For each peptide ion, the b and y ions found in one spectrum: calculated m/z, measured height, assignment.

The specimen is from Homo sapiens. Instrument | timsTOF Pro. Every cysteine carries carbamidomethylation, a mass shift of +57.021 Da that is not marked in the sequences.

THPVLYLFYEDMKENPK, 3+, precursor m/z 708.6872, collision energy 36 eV
#1 943.474:100 y15^2
#2 239.114:58 b2
#3 711.382:58 b6
#4 615.346:57 y5
#5 495.732:55 y8^2
#6 788.871:51 y12^2
#7 971.535:40 b8
#8 358.208:39 y3
#9 861.413:38 y7
#10 1153.519:37 y9
#11 845.413:35 y13^2
#12 824.466:29 b7
#13 746.387:28 y6
#14 990.456:28 y8
#15 707.340:28 y11^2
#16 435.235:28 b4
#17 548.319:27 b5
#18 1300.588:26 y10
#19 487.251:24 y4
#20 1378.668:24 b11
#21 1413.672:19 y11
#22 577.263:17 y9^2
#23 650.798:16 y10^2
#24 894.948:15 y14^2
#25 336.167:14 b3
#26 244.166:12 y2

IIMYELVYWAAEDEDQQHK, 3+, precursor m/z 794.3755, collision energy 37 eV
#1 550.236:100 y9^2
#2 784.358:73 y6
#3 809.860:71 y13^2
#4 1012.455:69 y16^2
#5 1099.465:54 y9
#6 1519.645:53 y12
#7 540.289:52 y4
#8 1282.654:45 b10
#9 862.474:42 b7
#10 1170.502:39 y10
#11 760.326:27 y12^2

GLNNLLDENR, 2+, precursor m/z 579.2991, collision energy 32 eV
#1 646.315:100 y5
#2 289.162:39 y2
#3 512.283:35 b5
#4 533.231:33 y4
#5 759.400:29 y6
#6 418.204:24 y3
#7 873.442:20 y7
#8 987.485:8 y8

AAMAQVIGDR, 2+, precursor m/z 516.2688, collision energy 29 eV
#1 687.378:100 y6
#2 559.320:97 y5
#3 460.251:84 y4
#4 473.218:58 b5
#5 758.416:57 y7
#6 742.392:54 b8
#7 889.456:53 y8
#8 345.159:45 b4
#9 347.167:36 y3
#10 274.122:31 b3
#11 960.493:28 y9

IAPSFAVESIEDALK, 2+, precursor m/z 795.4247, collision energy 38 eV
#1 1003.531:100 y9
#2 904.462:73 y8
#3 1074.568:47 y10
#4 775.420:44 y7
#5 688.388:41 y6
#6 815.430:27 b8
#7 331.234:26 y3
#8 686.387:25 b7
#9 1308.668:23 y12
#10 575.304:23 y5
#11 587.319:23 b6
#12 1221.636:22 y11
#13 516.282:21 b5
#14 369.213:21 b4
#15 1405.721:15 y13
#16 902.462:15 b9
#17 446.261:14 y4
#18 1144.589:9 b11
#19 1330.652:8 b13
#20 1476.758:5 y14

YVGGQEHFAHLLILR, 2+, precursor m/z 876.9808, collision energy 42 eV
#1 835.551:100 y7
#2 982.620:48 y8
#3 764.514:41 y6
#4 771.342:36 b7
#5 514.371:34 y4
#6 634.283:33 b6
#7 1119.679:32 y9
#8 1248.721:28 y10
#9 401.287:23 y3
#10 320.160:19 b3
#11 989.448:17 b9
#12 377.182:17 b4
#13 627.455:16 y5
#14 288.203:16 y2
#15 263.139:16 b2
#16 918.410:15 b8
#17 1352.675:14 b12
#18 1239.591:13 b11
#19 1490.823:11 y13
#20 505.241:10 b5
#21 1126.506:8 b10
#22 1433.801:4 y12
#23 1465.759:2 b13

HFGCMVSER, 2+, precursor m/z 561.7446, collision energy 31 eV
#1 838.355:100 y7
#2 781.333:94 y6
#3 819.328:71 b7
#4 985.423:66 y8
#5 502.187:63 b4
#6 621.302:61 y5
#7 342.156:57 b3
#8 490.262:47 y4
#9 285.135:24 b2

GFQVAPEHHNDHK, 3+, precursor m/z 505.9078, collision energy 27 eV
#1 542.750:100 y9^2
#2 284.172:92 y2
#3 1013.455:88 y8
#4 394.183:87 y6^2
#5 592.284:85 y10^2
#6 507.231:69 y8^2
#7 1084.492:59 y9
#8 333.156:52 b3
#9 916.402:41 y7
#10 513.242:33 y4
#11 650.300:27 y5
#12 787.359:19 y6

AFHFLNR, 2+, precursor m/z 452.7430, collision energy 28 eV
#1 549.314:100 y4
#2 686.373:75 y5
#3 289.162:45 y2
#4 833.442:44 y6
#5 402.246:29 y3
#6 356.172:24 b3

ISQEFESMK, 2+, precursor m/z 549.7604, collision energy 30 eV
#1 985.430:100 y8
#2 365.185:96 y3
#3 641.296:96 y5
#4 494.228:75 y4
#5 278.153:62 y2
#6 898.398:59 y7
#7 770.339:42 y6

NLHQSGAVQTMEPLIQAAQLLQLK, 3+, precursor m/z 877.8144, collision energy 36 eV
#1 668.422:100 y12^2
#2 493.252:65 b4
#3 388.255:61 y3
#4 648.804:60 b12^2
#5 584.282:51 b11^2
#6 365.193:50 b3
#7 884.556:47 y8
#8 708.342:46 b7
#9 913.016:44 y16^2
#10 1012.615:41 y9
#11 501.340:37 y4
#12 742.482:36 y6
#13 874.443:34 b16^2
#14 732.943:33 y13^2
#15 1296.600:33 b12
#16 697.330:32 b13^2
#17 518.762:32 b10^2
#18 614.424:31 y5
#19 580.284:29 b5
#20 1238.783:26 y11
#21 935.469:25 b9
#22 1036.517:25 b10
#23 813.519:24 y7
#24 945.481:23 b18^2
#25 807.411:21 b8
#26 1125.699:20 y10
#27 753.872:19 b14^2
#28 1066.052:12 b20^2
#29 1335.836:12 y12
#30 637.305:8 b6
#31 1167.557:6 b11

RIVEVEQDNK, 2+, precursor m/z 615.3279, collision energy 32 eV
#1 726.414:100 b6
#2 854.473:76 b7
#3 498.303:66 b4
#4 597.372:54 b5
#5 369.261:47 b3
#6 261.156:46 y2
#7 960.463:44 y8
#8 969.500:42 b8
#9 376.183:36 y3